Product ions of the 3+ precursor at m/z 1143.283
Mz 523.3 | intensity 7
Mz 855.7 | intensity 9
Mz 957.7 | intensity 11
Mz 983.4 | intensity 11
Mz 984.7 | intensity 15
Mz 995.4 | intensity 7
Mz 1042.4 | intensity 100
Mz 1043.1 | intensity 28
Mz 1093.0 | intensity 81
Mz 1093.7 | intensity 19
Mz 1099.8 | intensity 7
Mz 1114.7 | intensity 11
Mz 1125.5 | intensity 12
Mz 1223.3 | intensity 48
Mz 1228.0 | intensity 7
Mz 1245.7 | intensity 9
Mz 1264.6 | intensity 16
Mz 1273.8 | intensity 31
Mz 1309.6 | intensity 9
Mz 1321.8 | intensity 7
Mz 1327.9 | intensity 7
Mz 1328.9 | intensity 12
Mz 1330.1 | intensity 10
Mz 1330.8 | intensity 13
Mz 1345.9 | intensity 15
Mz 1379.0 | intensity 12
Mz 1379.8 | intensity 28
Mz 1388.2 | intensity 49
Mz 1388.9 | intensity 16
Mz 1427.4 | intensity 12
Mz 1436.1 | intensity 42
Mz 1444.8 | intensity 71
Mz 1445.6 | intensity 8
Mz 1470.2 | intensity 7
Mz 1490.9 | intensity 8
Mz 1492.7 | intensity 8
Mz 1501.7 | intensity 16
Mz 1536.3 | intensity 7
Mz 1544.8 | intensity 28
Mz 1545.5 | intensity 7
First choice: (+57.02)-GLLSIIDNTFLTPYLSTPLAEGADIVLHSATK (prob. 35%)
Precursor neutral mass: 3426.827 Da
Peak assignments: 523.3 is b5-H2O, 855.7 is y17++, 983.4 is y9, 984.7 is b9, 1042.4 is y20++, 1093.0 is y21++, 1093.7 is y11-H2O, 1114.7 is b10-NH3, 1327.9 is b12-H2O, 1330.1 is y25++, 1345.9 is b12, 1379.0 is y26-H2O++

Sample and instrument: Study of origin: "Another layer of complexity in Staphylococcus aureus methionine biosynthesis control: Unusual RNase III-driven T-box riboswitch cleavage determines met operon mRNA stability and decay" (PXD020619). The sample derives from Staphylococcus aureus subsp. aureus str. Newman. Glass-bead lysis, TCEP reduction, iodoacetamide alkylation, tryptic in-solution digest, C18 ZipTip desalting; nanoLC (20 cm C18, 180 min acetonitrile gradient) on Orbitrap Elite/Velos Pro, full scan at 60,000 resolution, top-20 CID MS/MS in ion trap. The sample was digested using trypsin. MS2 resolution: low (0.5 m/z tolerance).